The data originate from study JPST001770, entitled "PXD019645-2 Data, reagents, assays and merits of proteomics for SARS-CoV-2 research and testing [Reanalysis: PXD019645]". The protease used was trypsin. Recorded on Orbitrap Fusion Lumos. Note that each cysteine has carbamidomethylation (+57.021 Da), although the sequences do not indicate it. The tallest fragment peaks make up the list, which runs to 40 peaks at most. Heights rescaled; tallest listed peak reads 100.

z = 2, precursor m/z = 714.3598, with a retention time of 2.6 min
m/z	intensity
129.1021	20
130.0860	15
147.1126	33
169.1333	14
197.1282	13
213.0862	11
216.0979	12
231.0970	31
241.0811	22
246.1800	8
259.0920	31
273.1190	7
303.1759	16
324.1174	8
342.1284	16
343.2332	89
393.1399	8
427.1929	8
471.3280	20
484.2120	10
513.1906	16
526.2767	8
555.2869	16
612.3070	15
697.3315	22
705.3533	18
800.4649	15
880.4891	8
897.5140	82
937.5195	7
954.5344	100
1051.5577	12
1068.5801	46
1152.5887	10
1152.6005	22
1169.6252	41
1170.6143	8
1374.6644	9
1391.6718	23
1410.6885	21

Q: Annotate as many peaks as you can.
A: 129.1021 y1-H2O; 130.0860 y1-NH3; 147.1126 y1; 169.1333 int(PV-CO); 197.1282 int(PV); 216.0979 int(TN); 231.0970 a2; 241.0811 b2-H2O; 246.1800 y2; 259.0920 b2; 273.1190 int(TNG); 342.1284 b3-H2O; 343.2332 y3; 427.1929 int(PSNQ); 471.3280 y4; 513.1906 b5-H2O; 526.2767 y10-NH3²⁺; 555.2869 int(PSNQK); 705.3533 prec-H2O²⁺; 800.4649 y7; 880.4891 y8-NH3; 897.5140 y8; 954.5344 y9; 1051.5577 y10-NH3; 1068.5801 y10; 1152.6005 y11-NH3; 1169.6252 y11

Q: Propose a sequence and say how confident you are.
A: EETNGPSNQKPVK (0.99)

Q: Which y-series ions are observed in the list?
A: y1, y2, y3, y4, y7, y8, y9, y10 and y11.

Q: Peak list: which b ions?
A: b2.

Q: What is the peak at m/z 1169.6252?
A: Assignment for m/z 1169.6252: y11, i.e. the last 11 residues (TNGPSNQKPVK), charge 1+.